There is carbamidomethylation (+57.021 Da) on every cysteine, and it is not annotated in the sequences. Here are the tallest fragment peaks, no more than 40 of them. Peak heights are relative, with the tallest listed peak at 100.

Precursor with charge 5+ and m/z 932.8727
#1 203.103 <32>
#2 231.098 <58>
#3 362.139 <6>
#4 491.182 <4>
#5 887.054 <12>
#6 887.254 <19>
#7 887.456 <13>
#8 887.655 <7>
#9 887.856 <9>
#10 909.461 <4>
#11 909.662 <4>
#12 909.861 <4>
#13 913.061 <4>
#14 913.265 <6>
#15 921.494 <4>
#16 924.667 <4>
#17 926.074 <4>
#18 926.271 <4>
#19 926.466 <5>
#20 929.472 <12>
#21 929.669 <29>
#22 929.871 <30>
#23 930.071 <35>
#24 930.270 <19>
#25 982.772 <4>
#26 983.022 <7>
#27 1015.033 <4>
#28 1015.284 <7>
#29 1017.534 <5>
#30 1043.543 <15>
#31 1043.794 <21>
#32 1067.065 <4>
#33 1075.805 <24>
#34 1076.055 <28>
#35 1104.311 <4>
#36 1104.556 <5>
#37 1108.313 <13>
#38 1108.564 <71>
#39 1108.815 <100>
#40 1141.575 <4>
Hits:
#1 TEMENEFVLIKKDVDEAYMNKVELESRLEGLTDEINFLR - possible
Fragment annotation:
203.103,a(2)
231.098,b(2)
362.139,b(3)
491.182,b(4)
929.472,precursor-NH3^5
929.669,precursor-NH3^5 isotope
929.871,precursor-NH3^5 2nd isotope
930.071,precursor-NH3^5 3rd isotope
1017.534,y(17)^2
1067.065,y(18)^2

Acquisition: Sample organism: Homo sapiens. The protease here was trypsin. Frag. method: HCD.